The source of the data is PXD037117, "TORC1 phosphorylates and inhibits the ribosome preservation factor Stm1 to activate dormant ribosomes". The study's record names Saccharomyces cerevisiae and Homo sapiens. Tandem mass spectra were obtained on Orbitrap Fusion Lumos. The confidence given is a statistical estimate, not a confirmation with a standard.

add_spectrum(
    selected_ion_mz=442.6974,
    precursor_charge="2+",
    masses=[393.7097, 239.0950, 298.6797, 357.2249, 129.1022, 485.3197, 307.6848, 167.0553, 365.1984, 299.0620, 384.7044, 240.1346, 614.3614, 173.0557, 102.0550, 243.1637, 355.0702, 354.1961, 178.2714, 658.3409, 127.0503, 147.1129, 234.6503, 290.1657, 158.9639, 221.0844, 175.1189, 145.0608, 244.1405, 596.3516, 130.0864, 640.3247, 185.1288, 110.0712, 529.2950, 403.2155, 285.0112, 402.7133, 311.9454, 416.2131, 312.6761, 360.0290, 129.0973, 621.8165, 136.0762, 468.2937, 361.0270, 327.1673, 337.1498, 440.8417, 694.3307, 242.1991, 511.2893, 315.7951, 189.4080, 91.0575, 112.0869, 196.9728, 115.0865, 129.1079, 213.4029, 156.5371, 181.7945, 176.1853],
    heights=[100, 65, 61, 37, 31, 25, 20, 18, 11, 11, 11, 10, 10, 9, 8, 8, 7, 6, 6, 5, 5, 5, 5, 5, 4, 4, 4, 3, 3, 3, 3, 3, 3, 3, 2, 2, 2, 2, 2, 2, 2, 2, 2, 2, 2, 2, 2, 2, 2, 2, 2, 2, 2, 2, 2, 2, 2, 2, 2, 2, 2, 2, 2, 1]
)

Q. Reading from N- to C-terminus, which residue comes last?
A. Arginine (R)

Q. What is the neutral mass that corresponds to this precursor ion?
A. Take the m/z, subtract 1.00728, multiply what remains by 2, and you get 883.380 Da.

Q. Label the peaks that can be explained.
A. [(175.1189, "y1"), (173.0557, "b2"), (244.1405, "y2-H3PO4"), (357.2249, "y3-H3PO4"), (485.3197, "y4-H3PO4"), (243.1637, "y4-H3PO4++"), (614.3614, "y5-H3PO4"), (694.3307, "y5-H2O"), (307.6848, "y5-H3PO4++"), (365.1984, "y6-H3PO4++"), (145.0608, "a2"), (393.7097, "p-H3PO4++"), (102.0550, "imm E"), (112.0869, "imm R-NH3")]

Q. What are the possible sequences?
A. GDEKLS(+79.97)R
Estimated confidence: high

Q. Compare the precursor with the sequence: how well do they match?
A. Theoretical m/z = 442.6973, thus error = +0.2 ppm.

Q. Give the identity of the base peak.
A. The ion observed at m/z 393.7097 is p-H3PO4++. It represents the whole peptide after loss of phosphoric acid.